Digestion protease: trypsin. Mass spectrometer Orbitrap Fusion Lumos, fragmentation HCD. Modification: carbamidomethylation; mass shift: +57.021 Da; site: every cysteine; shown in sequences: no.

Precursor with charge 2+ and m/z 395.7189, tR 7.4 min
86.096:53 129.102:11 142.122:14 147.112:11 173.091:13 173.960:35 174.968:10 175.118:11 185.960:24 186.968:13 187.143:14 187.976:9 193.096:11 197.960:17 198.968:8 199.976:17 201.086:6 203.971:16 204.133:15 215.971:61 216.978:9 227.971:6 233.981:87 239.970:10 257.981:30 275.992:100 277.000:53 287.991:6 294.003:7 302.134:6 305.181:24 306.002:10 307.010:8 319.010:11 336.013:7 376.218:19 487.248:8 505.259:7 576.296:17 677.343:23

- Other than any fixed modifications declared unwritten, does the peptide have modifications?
  No, nothing to report.

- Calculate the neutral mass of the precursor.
  Multiplying (m/z − 1.00728) by 2 gives a neutral mass of 789.423 Da.

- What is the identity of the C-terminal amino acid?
  Lysine (K).

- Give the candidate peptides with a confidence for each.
  ITAEATGK
Certainty: very likely
Alternative assignments: LTAEATGK [long shot]
The sequence fits with Ile and with Leu.

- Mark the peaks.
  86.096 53 imm L/I
129.102 11 y1-H2O
142.122 14 unassigned
147.112 11 y1
173.091 13 unassigned
173.960 35 unassigned
174.968 10 unassigned
175.118 11 unassigned
185.960 24 unassigned
186.968 13 unassigned
187.143 14 a2
187.976 9 unassigned
193.096 11 unassigned
197.960 17 unassigned
198.968 8 unassigned
199.976 17 unassigned
201.086 6 unassigned
203.971 16 unassigned
204.133 15 y2
215.971 61 unassigned
216.978 9 unassigned
227.971 6 unassigned
233.981 87 unassigned
239.970 10 unassigned
257.981 30 unassigned
275.992 100 unassigned
277.000 53 unassigned
287.991 6 unassigned
294.003 7 unassigned
302.134 6 int TAE
305.181 24 y3
306.002 10 unassigned
307.010 8 unassigned
319.010 11 unassigned
336.013 7 unassigned
376.218 19 y4
487.248 8 y5-H2O
505.259 7 y5
576.296 17 y6
677.343 23 y7

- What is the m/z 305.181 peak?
  The peak at m/z 305.181 belongs to y3, i.e. the last 3 residues (TGK), charge 1+.

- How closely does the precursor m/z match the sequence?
  Theory gives m/z 395.7189; the error is then 0.0 ppm.

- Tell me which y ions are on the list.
  y1, y2, y3, y4, y5, y6 and y7.

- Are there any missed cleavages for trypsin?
  Zero.